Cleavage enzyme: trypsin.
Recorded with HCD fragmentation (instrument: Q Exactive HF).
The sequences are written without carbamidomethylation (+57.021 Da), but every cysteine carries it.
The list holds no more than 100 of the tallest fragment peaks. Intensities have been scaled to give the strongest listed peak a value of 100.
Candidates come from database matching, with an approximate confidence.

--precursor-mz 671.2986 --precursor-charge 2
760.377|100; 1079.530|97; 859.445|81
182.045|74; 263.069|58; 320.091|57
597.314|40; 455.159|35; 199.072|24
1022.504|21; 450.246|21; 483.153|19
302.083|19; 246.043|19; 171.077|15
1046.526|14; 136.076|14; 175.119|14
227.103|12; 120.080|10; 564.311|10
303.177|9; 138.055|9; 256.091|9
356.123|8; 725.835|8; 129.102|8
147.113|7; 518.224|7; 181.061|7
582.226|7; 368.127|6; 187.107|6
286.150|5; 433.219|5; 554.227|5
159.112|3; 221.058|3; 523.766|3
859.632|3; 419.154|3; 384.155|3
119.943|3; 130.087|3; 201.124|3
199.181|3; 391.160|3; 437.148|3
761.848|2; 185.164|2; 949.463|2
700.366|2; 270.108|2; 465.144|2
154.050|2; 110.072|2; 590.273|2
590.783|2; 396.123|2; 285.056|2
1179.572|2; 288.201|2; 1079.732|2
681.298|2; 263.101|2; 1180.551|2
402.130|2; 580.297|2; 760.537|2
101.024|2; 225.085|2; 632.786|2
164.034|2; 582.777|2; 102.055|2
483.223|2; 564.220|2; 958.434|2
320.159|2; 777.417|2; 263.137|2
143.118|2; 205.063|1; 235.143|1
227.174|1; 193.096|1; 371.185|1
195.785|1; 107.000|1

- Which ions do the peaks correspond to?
  120.080: imm(F) | 136.076: imm(Y) | 175.119: y1 | 199.072: b2-CH4SO | 205.063: int M(ox)G | 235.143: int YV-CO | 256.091: b3-CH4SO | 263.069: b2 | 263.137: int YV | 286.150: y2-NH3 | 302.083: b3-H2O | 303.177: y2 | 320.091: b3 | 320.159: int GYV | 368.127: int M(ox)GY | 419.154: b4-CH4SO | 433.219: y3-NH3 | 450.246: y3 | 455.159: a4 | 465.144: b4-H2O | 483.153: b4 | 483.223: int GYVY | 518.224: b5-CH4SO | 554.227: a5 | 582.226: b5 | 597.314: y4 | 760.377: y5 | 859.445: y6 | 1022.504: y7 | 1079.530: y8

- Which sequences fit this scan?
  {"DM(ox)GYVYFFQR": 0.99}

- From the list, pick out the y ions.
  y1, y2, y3, y4, y5, y6, y7 and y8.

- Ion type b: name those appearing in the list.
  b2, b3, b4 and b5.